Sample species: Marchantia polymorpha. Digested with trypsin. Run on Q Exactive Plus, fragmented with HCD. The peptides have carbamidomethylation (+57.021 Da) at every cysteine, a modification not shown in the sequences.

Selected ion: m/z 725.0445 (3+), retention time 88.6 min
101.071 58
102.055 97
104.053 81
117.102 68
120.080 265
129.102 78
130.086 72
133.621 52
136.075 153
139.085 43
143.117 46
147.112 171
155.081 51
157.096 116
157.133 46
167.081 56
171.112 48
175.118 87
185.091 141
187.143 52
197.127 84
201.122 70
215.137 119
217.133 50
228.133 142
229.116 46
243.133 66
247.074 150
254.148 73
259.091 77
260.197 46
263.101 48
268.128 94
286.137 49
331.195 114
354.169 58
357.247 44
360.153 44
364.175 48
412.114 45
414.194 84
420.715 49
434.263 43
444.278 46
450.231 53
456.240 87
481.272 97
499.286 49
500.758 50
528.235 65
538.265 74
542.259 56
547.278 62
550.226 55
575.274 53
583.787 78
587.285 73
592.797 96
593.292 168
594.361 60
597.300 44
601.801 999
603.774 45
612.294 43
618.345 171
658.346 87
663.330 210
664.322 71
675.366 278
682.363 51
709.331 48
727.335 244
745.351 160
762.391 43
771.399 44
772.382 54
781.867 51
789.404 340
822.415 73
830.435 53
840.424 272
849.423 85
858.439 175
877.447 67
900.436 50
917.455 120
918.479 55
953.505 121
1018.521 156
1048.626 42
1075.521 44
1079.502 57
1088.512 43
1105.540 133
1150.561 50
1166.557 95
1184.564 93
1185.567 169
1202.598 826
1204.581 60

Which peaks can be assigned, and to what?
  601.801 y12++
  1202.598 y12
  789.404 y8
  675.366 y7
  840.424 b9-H2O
  727.335 b8-H2O
  858.439 b9
  618.345 y6
  147.112 y1
  1185.567 y12-NH3
  593.292 y12-NH3++
  745.351 b8
  1018.521 y10
  247.074 b2
  228.133 LGG internal
  185.091 PS internal
  1105.540 y11
  953.505 b10-H2O
  917.455 y9
  215.137 TL internal
  157.096 PS-CO internal
  592.797 y12-H2O++
  658.346 y13++
  197.127 TL-H2O internal
  414.194 PSTQ internal
  104.053 imm. M
  129.102 y1-H2O
  587.285 b6
  130.086 y1-NH3
  201.122 SL internal
  101.071 imm. Q
  167.081 PS-H2O internal
  772.382 y8-NH3
  450.231 y9-H2O++
  187.143 TL-CO internal
  155.081 GP internal
  500.758 y10-H2O++
  900.436 y9-NH3
  286.137 DLG internal
  171.112 LG internal
  229.116 DL internal
  260.197 y2
  143.117 LG-CO internal
  771.399 y8-H2O
  360.153 b3
  1088.512 y11-NH3
  434.263 y4

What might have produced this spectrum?
MDLGGLGTLIPSTQNGPSSSLK, probability 99%

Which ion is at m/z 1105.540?
m/z 1105.540 is due to y11, that is, the last 11 residues (STQNGPSSSLK), charge 1+.

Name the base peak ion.
The signal at m/z 601.801 corresponds to y12++, namely the last 12 residues (PSTQNGPSSSLK), charge 2+.